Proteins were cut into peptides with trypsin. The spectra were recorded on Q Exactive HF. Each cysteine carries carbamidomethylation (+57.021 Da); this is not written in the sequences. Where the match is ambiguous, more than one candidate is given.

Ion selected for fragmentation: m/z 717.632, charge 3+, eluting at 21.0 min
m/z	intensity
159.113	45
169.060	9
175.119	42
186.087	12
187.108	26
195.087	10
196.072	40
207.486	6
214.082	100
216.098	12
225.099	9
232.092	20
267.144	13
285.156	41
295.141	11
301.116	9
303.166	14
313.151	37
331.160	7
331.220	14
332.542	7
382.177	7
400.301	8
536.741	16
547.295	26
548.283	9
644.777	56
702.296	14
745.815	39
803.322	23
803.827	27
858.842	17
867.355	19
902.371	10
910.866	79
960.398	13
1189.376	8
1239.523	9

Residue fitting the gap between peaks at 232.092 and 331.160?
The gap comes to 99.068. The residue that fits is valine (V), residue mass 99.068.

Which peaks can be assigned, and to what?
[(214.082, "b3-H2O+"), (910.866, "y16++"), (644.777, "y11++"), (159.113, "internal SV-CO"), (175.119, "y1+"), (745.815, "y13++"), (313.151, "b4-H2O+"), (803.827, "y14++ M+1"), (547.295, "y4+"), (187.108, "internal SV"), (803.322, "y14++"), (232.092, "b3+"), (867.355, "y15++"), (858.842, "y15-NH3++"), (536.741, "y9++"), (303.166, "a4+"), (331.220, "y2+"), (702.296, "y12++"), (960.398, "y17++"), (216.098, "internal SQ"), (195.087, "internal GH"), (225.099, "internal HS"), (331.160, "b4+")]

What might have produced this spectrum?
* GSSVSQDSDSEGHSEDSERR - 0.99

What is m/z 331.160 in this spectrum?
The ion b4+ gives the peak at m/z 331.160; it corresponds to the first 4 residues (GSSV), charge 1+.

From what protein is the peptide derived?
Filaggrin (FLG, P20930), residues 2240 to 2259.

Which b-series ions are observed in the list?
b3 and b4.

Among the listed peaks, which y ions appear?
y1, y2, y4, y9, y11, y12, y13, y14, y15, y16 and y17.